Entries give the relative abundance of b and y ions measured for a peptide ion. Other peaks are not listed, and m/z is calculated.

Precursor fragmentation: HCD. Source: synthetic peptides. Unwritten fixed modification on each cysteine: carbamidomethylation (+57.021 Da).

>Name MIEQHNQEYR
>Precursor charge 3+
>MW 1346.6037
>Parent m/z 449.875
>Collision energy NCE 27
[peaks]
175.12 | 138 [y1]
245.13 | 184 [b2]
338.18 | 459 [y2]
423.70 | 562 [y6++]
467.22 | 161 [y3]
487.73 | 184 [y7++]
552.25 | 689 [y8++]
595.28 | 207 [y4]
608.79 | 999 [y9++]
709.33 | 551 [y5]
846.39 | 356 [y6]
974.44 | 80 [y7]
1103.49 | 23 [y8]

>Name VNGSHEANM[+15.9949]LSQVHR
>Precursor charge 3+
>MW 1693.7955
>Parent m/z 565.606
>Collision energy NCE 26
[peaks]
175.12 | 186 [y1]
214.12 | 163 [b2]
312.18 | 209 [y2]
313.67 | 139 [y5++]
370.21 | 93 [y6++]
405.18 | 70 [b8++]
411.25 | 186 [y3]
443.73 | 46 [y7++]
478.70 | 511 [b9++]
535.24 | 46 [b10++]
539.30 | 372 [y4]
600.79 | 46 [y10++]
626.34 | 999 [y5]
669.32 | 325 [y11++]
712.84 | 325 [y12++]
741.35 | 697 [y13++]
798.37 | 651 [y14++]
809.35 | 139 [b8]
956.39 | 186 [b9]

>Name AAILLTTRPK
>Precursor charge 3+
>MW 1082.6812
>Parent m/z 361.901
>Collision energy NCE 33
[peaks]
143.08 | 180 [b2]
147.11 | 40 [y1]
244.17 | 100 [y2]
256.17 | 50 [b3]
301.68 | 30 [y5++]
358.23 | 60 [y6++]
400.27 | 50 [y3]
414.77 | 30 [y7++]
501.31 | 250 [y4]
602.36 | 999 [y5]
715.45 | 719 [y6]
828.53 | 260 [y7]

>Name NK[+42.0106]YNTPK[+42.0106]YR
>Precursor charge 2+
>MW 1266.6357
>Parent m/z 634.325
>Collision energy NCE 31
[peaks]
175.12 | 70 [y1]
285.16 | 669 [b2]
338.18 | 60 [y2]
448.22 | 170 [b3]
508.29 | 30 [y3]
562.26 | 20 [b4]
577.30 | 20 [y8++]
605.34 | 480 [y4]
663.31 | 10 [b5]
706.39 | 200 [y5]
820.43 | 569 [y6]
983.49 | 999 [y7]

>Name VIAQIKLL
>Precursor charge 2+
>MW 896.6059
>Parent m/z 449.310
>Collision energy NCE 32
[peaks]
132.10 | 999 [y1]
213.16 | 679 [b2]
245.19 | 120 [y2]
284.20 | 80 [b3]
307.72 | 20 [y5++]
343.23 | 30 [y6++]
373.28 | 689 [y3]
412.26 | 90 [b4]
486.36 | 300 [y4]
525.34 | 140 [b5]
614.42 | 140 [y5]
653.43 | 20 [b6]
685.46 | 749 [y6]
798.54 | 90 [y7]

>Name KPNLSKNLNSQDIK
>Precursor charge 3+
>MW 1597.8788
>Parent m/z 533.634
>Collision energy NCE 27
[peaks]
147.11 | 150 [y1]
226.15 | 30 [b2]
260.20 | 639 [y2]
375.22 | 10 [y3]
391.73 | 20 [b7++]
448.27 | 40 [b8++]
453.28 | 30 [b4]
505.29 | 30 [b9++]
540.31 | 50 [b5]
548.81 | 20 [b10++]
573.81 | 10 [y10++]
590.31 | 80 [y5]
612.84 | 20 [b11++]
630.35 | 20 [y11++]
668.41 | 60 [b6]
670.35 | 999 [b12++]
687.37 | 70 [y12++]
704.36 | 120 [y6]
726.89 | 60 [b13++]
735.90 | 330 [y13++]
817.44 | 50 [y7]
895.54 | 10 [b8]
931.48 | 30 [y8]

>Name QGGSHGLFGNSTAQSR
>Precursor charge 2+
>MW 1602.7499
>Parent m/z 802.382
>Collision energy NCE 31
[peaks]
175.12 | 90 [y1]
243.11 | 11 [b3]
262.15 | 101 [y2]
330.14 | 22 [b4]
390.21 | 79 [y3]
421.20 | 67 [b9++]
461.25 | 90 [y4]
467.20 | 112 [b5]
524.22 | 67 [b6]
562.29 | 79 [y5]
637.31 | 112 [b7]
637.82 | 427 [y12++]
649.33 | 168 [y6]
681.33 | 90 [y13++]
709.84 | 112 [y14++]
738.35 | 123 [y15++]
763.37 | 146 [y7]
784.37 | 292 [b8]
820.39 | 775 [y8]
841.40 | 22 [b9]
955.44 | 22 [b10]
967.46 | 988 [y9]
1080.54 | 337 [y10]
1137.56 | 999 [y11]
1274.62 | 90 [y12]

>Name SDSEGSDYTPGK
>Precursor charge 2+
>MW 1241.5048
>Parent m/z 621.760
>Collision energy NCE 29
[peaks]
147.11 | 200 [y1]
203.07 | 360 [b2]
204.13 | 60 [y2]
290.10 | 70 [b3]
301.19 | 999 [y3]
402.23 | 190 [y4]
419.14 | 40 [b4]
565.30 | 70 [y5]
680.33 | 70 [y6]
767.36 | 130 [y7]
824.38 | 749 [y8]
953.42 | 200 [y9]
1040.45 | 220 [y10]

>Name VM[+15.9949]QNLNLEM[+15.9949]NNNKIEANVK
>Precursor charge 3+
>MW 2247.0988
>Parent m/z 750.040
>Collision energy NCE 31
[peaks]
147.11 | 531 [y1]
246.18 | 312 [y2]
247.11 | 999 [b2]
360.22 | 375 [y3]
375.17 | 250 [b3]
401.25 | 31 [y7++]
431.26 | 531 [y4]
489.21 | 156 [b4]
515.29 | 31 [y9++]
560.30 | 624 [y5]
572.31 | 62 [y10++]
602.30 | 187 [b5]
645.83 | 281 [y11++]
673.39 | 468 [y6]
710.35 | 375 [y12++]
716.34 | 94 [b6]
766.89 | 375 [y13++]
801.48 | 94 [y7]
823.91 | 656 [y14++]
880.45 | 468 [y15++]
915.53 | 125 [y8]
937.48 | 468 [y16++]
1001.50 | 281 [y17++]
1029.57 | 125 [y9]
1143.61 | 187 [y10]
1290.65 | 125 [y11]
1419.69 | 156 [y12]
1532.77 | 62 [y13]

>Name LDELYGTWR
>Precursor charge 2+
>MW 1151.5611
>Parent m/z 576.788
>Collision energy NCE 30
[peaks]
175.12 | 90 [y1]
229.12 | 470 [b2]
358.16 | 460 [b3]
361.20 | 50 [y2]
462.25 | 40 [y3]
471.24 | 80 [b4]
519.27 | 559 [y4]
682.33 | 999 [y5]
795.41 | 370 [y6]
924.46 | 400 [y7]
1039.48 | 420 [y8]